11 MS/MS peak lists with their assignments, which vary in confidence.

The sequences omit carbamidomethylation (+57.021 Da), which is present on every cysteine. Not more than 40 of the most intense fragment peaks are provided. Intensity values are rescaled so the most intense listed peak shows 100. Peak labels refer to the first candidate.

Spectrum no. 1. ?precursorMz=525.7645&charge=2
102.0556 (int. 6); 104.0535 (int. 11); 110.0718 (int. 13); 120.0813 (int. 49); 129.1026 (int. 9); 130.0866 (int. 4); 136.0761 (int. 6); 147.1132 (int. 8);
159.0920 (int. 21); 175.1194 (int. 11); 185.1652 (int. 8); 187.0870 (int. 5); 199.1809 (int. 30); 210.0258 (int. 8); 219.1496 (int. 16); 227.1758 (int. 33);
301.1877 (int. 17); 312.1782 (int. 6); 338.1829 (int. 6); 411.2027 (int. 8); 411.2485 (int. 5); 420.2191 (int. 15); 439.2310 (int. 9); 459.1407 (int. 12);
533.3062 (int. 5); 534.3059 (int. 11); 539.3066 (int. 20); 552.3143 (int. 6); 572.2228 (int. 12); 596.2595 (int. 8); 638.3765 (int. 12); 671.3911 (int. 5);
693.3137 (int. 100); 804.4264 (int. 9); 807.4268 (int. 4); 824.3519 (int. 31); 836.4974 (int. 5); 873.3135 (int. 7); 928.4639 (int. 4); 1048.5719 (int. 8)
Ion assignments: y1 at 175.1194; y4 at 596.2595; y5 at 693.3137; y6 at 824.3519; b2 at 227.1758; a2 at 199.1809; imm M at 104.0535; imm F at 120.0813
Interpretation: LLMPFCNR
Certainty: almost certain
Other contenders: none
Modified residues: only the fixed ones
Error: -0.6 ppm
Order not fixed by the main ion series: F5-N7

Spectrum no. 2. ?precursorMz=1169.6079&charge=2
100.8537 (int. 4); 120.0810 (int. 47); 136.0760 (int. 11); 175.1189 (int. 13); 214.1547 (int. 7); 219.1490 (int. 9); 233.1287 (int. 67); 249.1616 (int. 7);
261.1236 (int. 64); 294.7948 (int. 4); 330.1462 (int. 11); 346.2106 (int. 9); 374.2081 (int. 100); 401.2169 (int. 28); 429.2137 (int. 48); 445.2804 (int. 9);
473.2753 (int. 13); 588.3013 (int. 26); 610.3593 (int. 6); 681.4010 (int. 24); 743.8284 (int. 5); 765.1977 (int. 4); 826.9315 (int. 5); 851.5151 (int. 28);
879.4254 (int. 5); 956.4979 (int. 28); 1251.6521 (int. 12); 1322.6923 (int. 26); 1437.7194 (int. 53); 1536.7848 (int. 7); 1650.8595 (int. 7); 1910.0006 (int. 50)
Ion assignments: y5 at 610.3593; y6 at 681.4010; y8 at 851.5151; y12 at 1251.6521; y13 at 1322.6923; y14 at 1437.7194; y15 at 1536.7848; y18 at 1910.0006; b3 at 330.1462; b4 at 429.2137; a4 at 401.2169; internal-PY-CO at 233.1287; internal-PY at 261.1236; internal-VPYL at 473.2753; internal-PYLVD at 588.3013; imm F at 120.0810; imm Y at 136.0760
Interpretation: [-17.0265]-QAFVPYLVDAGDEVAVAHNVIK
Certainty: highly likely
Other contenders: none
Modified residues: cyclisation to pyroglutamate on the N-terminus
Error: +0.3 ppm
Source protein: Signal recognition particle subunit SRP68 (Tb04.29M18.150, D6XFC1)
Position in protein: 500-521
Order not fixed by the main ion series: Q1-F3, P5-L7, G11-V14, A15-V16, H18-K22

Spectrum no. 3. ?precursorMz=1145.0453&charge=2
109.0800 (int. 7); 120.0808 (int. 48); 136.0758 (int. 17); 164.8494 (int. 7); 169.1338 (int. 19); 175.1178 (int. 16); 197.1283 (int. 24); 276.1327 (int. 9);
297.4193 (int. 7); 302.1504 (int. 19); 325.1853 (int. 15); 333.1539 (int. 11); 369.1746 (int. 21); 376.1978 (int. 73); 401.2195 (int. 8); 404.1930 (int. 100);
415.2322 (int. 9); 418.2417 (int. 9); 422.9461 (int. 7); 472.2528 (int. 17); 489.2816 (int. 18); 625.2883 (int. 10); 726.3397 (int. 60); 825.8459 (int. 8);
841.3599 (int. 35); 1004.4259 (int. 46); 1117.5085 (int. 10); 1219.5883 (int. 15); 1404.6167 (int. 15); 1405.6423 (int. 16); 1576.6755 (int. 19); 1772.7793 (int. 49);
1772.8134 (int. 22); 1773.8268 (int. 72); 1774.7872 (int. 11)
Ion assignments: y1 at 175.1178; y5 at 625.2883; y6 at 726.3397; y7 at 841.3599; y8 at 1004.4259; y9 at 1117.5085; y11 at 1404.6167; y13 at 1576.6755; y15 at 1772.8134; internal-GFA at 276.1327; internal-GAPV at 325.1853; internal-GFAG at 333.1539; internal-PVGD at 369.1746; imm F at 120.0808; imm Y at 136.0758
Interpretation: IGFAGAPVGDWTLYDTGYTER
Certainty: highly likely
Other contenders: none
Modified residues: none
Error: +0.5 ppm
Source protein: Dipeptidyl-peptidase 8-like serine peptidase (Tb10.6k15.3800, Q38AR6)
Position in protein: 718-738
Order not fixed by the main ion series: I1-A6, P7-V8, G9-D10, W11-T12, G17-E20

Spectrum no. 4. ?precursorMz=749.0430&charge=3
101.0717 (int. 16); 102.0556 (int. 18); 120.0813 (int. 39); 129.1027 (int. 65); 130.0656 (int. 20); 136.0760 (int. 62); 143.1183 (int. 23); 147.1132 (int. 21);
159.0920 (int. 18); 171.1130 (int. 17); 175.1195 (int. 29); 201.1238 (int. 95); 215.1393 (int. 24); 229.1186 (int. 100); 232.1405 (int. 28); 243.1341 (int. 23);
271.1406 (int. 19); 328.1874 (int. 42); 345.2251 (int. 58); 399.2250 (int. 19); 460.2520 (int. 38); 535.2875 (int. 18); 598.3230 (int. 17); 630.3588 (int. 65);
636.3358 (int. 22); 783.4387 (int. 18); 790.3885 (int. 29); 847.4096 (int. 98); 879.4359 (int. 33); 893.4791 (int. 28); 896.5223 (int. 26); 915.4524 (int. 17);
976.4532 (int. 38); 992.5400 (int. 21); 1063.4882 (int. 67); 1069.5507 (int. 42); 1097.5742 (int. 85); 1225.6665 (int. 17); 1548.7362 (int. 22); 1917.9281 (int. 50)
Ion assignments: y1 at 175.1195; y2 at 232.1405; y3 at 345.2251; y4 at 460.2520; y6 at 630.3588; y7 at 790.3885; y8 at 847.4096; y9 at 976.4532; y10 at 1063.4882; y14 at 1548.7362; y18 at 1917.9281; b2 at 229.1186; b3 at 328.1874; b4 at 399.2250; b6 at 598.3230; b10 at 1069.5507; a2 at 201.1238; internal-VA-CO at 143.1183; internal-VA at 171.1130; internal-AQA at 271.1406; imm Q at 101.0717; imm E at 102.0556
Interpretation: DLVAQAVKEDISEGCGLDIGR
Certainty: almost certain
Other contenders: none
Modified residues: only the fixed ones
Error: +0.7 ppm
Source protein: Flagellar attachment zone protein 1 conserved domain-containing protein (Tb09.160.1110, Q38FS6)
Position in protein: 125-145
Order not fixed by the main ion series: D1-L2, Q5-A6, K8-D10, G16-L17

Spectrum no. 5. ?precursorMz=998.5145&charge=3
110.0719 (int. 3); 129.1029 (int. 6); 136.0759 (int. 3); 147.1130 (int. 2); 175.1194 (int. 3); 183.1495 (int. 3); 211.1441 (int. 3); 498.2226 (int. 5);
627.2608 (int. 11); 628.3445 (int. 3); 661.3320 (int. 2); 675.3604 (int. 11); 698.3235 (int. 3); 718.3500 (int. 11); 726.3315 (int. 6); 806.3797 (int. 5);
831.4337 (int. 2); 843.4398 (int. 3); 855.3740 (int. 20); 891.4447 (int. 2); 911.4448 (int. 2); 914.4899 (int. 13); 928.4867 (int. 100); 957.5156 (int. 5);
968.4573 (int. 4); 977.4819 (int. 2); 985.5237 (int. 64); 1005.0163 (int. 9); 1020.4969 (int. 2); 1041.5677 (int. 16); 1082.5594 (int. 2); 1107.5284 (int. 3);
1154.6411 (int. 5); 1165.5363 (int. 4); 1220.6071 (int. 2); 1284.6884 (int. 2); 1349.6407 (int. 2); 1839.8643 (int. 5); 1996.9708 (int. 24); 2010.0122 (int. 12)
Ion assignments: y1 at 175.1194; y7 at 661.3320; y8 at 718.3500; y9 at 831.4337; y10 at 928.4867; y11 at 1041.5677; y12 at 1154.6411; y20^2+ at 1005.0163; b7 at 675.3604; b9 at 843.4398; b10 at 914.4899; b11 at 985.5237; b12 at 1082.5594; b17^2+ at 806.3797; b19 at 1839.8643; y10-NH3 at 911.4448; internal-LP-CO at 183.1495; internal-LP at 211.1441; internal-PPSTD at 498.2226; internal-PPSTDE at 627.2608; imm H at 110.0719
Interpretation: HLAAGPQPAAAPPSTDEVEILPIGSGGEVGR
Certainty: highly likely
Other contenders: none
Modified residues: none
Error: -1.2 ppm
Source protein: Cleavage and polyadenylation specificity factor subunit, putative (Tb04.2L9.510, Q581U7)
Position in protein: 22-52
Order not fixed by the main ion series: H1-Q7, P8-A9, P13-E17, V18-E19, S25-G30

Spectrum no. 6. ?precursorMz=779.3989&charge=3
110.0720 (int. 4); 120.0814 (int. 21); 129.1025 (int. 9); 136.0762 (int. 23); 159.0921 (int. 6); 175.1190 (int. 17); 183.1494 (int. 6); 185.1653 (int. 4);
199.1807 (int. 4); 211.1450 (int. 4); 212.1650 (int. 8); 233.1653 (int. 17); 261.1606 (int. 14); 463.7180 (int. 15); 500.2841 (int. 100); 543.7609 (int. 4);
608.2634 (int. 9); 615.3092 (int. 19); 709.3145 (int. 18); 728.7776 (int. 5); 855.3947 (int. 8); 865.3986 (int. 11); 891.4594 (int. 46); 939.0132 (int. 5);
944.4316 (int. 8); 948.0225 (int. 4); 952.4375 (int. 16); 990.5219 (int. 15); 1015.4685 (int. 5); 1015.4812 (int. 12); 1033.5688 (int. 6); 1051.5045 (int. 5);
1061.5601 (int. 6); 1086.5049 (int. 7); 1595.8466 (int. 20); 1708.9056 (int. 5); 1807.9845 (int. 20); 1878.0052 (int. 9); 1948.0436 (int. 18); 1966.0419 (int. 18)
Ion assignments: y1 at 175.1190; y4 at 500.2841; y5 at 615.3092; y7 at 891.4594; y8 at 990.5219; y9 at 1061.5601; b2 at 261.1606; a2 at 233.1653; internal-PL-CO at 183.1494; internal-PL at 211.1450; imm F at 120.0814; imm Y at 136.0762
Interpretation: LFPLATMEETAAAVLYDPVER
Certainty: highly likely
Other contenders: none
Modified residues: none
Error: -0.9 ppm
Source protein: Intraflagellar transport protein 140 (Tb10.61.2260, Q388F5)
Position in protein: 258-278
Order not fixed by the main ion series: L1-F2, P3-A12, L15-Y16, P18-E20

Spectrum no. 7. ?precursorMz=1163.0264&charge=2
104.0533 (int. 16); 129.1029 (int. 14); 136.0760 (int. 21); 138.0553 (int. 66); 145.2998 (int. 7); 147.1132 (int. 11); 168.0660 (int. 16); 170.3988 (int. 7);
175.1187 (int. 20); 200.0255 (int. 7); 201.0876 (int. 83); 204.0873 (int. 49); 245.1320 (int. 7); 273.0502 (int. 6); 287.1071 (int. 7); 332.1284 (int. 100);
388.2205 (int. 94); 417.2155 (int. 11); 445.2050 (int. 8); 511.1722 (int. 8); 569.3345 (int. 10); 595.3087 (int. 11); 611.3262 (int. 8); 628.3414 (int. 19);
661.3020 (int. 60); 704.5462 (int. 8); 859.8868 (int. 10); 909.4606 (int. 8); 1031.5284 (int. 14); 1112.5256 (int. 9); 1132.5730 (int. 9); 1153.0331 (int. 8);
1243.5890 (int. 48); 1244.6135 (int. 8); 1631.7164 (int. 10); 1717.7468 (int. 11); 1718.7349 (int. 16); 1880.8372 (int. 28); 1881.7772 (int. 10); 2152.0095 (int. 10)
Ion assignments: y1 at 147.1132; y5 at 611.3262; y8 at 1031.5284; y10 at 1243.5890; y16 at 1880.8372; b2 at 201.0876; b3 at 332.1284; b4 at 445.2050; y1-H2O at 129.1029; a4 at 417.2155; imm M at 104.0533; imm Y at 136.0760
Interpretation: AEMLYSGESNPDEKYYMGIK
Certainty: highly likely
Other contenders: none
Modified residues: none
Error: +1.8 ppm
Source protein: Elongation factor 2 (Tb10.70.2650, Q38BE4)
Position in protein: 351-370
Order not fixed by the main ion series: A1-E2, Y5-N10, P11-D12, E13-Y15, Y16-I19

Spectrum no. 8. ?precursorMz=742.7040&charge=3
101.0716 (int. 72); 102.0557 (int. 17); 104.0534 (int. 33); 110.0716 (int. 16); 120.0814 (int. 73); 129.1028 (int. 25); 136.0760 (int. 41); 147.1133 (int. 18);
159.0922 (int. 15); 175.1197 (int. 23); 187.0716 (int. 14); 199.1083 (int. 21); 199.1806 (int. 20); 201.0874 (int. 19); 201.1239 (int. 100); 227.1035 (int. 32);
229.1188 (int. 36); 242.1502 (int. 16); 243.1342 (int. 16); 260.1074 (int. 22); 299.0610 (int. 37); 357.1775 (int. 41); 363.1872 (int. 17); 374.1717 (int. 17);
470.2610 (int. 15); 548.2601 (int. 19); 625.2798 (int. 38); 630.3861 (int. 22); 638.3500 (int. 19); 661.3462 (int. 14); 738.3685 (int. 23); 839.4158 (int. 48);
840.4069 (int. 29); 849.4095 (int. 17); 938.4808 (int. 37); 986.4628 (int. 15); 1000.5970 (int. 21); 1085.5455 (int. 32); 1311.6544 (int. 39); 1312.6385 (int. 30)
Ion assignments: y1 at 147.1133; y3 at 363.1872; y5 at 625.2798; y6 at 738.3685; y7 at 839.4158; y8 at 938.4808; y9 at 1085.5455; y11 at 1311.6544; b2 at 229.1188; b3 at 357.1775; b4 at 470.2610; y1-H2O at 129.1028; b6-H2O at 638.3500; a2 at 201.1239; internal-PE-CO at 199.1083; internal-PE at 227.1035; internal-LQ at 242.1502; internal-MQ at 260.1074; internal-PEF at 374.1717; imm Q at 101.0716; imm E at 102.0557; imm M at 104.0534; imm F at 120.0814
Interpretation: DLQLSVMQPEFVTLFDSEK
Certainty: almost certain
Other contenders: none
Modified residues: none
Error: -1.1 ppm
Source protein: Ubiquitin-activating enzyme E1, putative (Tb08.26A17.680, Q57XC5)
Position in protein: 293-311
Order not fixed by the main ion series: D1-L2, S5-Q8, P9-E10, F15-D16, S17-E18

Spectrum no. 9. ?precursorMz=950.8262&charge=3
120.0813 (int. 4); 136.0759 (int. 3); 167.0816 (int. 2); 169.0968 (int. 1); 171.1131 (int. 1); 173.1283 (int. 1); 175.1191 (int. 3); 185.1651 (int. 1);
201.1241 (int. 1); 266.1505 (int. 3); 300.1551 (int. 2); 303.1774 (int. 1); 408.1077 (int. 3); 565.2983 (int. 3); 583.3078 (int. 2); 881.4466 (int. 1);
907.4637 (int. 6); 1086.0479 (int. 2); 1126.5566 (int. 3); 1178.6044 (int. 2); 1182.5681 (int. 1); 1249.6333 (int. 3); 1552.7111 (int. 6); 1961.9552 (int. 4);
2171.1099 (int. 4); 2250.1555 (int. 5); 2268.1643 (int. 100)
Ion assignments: y1 at 175.1191; y3 at 303.1774; y19 at 2171.1099; y19^2+ at 1086.0479; y20 at 2268.1643; b3 at 300.1551; b6 at 583.3078; y20-H2O at 2250.1555; b6-H2O at 565.2983; internal-IS-CO at 173.1283; internal-IS at 201.1241; imm Y at 136.0759
Interpretation: ALDPSVPPIAEPISQLLQYEDRDAGR
Certainty: about even
Other contenders: none

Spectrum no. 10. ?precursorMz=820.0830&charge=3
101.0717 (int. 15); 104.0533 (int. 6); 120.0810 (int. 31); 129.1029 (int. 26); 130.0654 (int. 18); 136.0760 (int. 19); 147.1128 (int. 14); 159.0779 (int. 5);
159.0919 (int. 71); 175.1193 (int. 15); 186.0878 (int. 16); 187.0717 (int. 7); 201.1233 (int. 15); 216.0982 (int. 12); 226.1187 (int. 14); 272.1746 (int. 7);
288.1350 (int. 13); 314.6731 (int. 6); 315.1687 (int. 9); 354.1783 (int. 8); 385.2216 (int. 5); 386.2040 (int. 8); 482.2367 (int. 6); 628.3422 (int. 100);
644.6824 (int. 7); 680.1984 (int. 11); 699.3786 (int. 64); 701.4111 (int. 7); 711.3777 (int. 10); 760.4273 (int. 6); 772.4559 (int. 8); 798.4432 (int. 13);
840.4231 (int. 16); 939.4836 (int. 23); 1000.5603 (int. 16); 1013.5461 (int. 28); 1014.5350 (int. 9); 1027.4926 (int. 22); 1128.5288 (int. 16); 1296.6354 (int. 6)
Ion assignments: y1 at 147.1128; y5 at 628.3422; y5^2+ at 314.6731; y6 at 699.3786; y7 at 798.4432; y9 at 1013.5461; b2 at 288.1350; y1-H2O at 129.1029; y3-H2O at 385.2216; y3-NH3 at 386.2040; b10-H2O at 1027.4926; b11-H2O at 1128.5288; internal-EG-CO at 159.0779; internal-EG at 187.0717; internal-LS at 201.1233; internal-SQ at 216.0982; internal-PQ at 226.1187; internal-SQV at 315.1687; internal-PQQ at 354.1783; internal-PQQQ at 482.2367; imm Q at 101.0717; imm W at 159.0919
Interpretation: WTSSEGGNLLTWLSQVAPQQQK
Certainty: highly likely
Other contenders: none
Modified residues: none
Error: -0.7 ppm
Source protein: ATP-dependent RNA helicase, putative (Tb04.1D20.850, Q57XZ3)
Position in protein: 38-59
Order not fixed by the main ion series: W1-T2, S3-L13, S14-Q15, P18-Q21

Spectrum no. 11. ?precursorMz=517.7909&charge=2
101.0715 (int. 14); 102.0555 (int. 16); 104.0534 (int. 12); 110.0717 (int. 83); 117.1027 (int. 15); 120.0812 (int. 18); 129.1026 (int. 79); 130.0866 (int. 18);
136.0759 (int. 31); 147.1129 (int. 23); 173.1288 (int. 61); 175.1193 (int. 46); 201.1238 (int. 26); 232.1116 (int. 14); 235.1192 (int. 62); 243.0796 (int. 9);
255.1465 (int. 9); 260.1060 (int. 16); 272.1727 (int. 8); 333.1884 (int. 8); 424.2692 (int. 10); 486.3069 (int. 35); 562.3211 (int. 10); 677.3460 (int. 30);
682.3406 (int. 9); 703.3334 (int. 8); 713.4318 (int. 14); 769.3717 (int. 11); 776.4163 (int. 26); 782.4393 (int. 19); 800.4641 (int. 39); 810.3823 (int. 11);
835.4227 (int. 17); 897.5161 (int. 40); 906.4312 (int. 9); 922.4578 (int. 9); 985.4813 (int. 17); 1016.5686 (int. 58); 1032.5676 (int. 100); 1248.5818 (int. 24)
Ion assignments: y1 at 175.1193; y2 at 272.1727; y7 at 713.4318; y8 at 800.4641; y9 at 897.5161; b2 at 235.1192; y2-NH3 at 255.1465; y4-H2O at 424.2692; imm H at 110.0717
Interpretation: HPSTAVAVPR
Certainty: almost certain
Other contenders: none
Modified residues: none
Error: +0.4 ppm
Source protein: Guanine nucleotide-binding protein subunit beta-like protein (Tb06.2N9.420, Q584Y5)
Position in protein: 460-469
Order not fixed by the main ion series: T4-V8

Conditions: Species of origin: Trypanosoma brucei. Cleavage enzyme: trypsin. What were the spectra measured on? Q Exactive. Fragments with a clear isotope pattern were recalculated as singly charged ions.